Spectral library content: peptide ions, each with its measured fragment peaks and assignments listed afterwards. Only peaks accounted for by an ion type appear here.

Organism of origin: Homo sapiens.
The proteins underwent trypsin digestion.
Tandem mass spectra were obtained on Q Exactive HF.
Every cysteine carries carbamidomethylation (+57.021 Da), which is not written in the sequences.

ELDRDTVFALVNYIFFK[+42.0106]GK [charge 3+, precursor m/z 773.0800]
204.135	22	y2
214.120	16	internal VN
374.240	42	y3
465.248	15	internal FFK[+42.0106]
521.306	43	y4
668.380	76	y5
781.457	50	y6
829.405	29	b7
944.525	21	y7
976.460	25	b8
1047.505	100	b9
1058.557	47	y8
1160.597	63	b10
1259.664	18	b11
Conf.: highly likely, 90%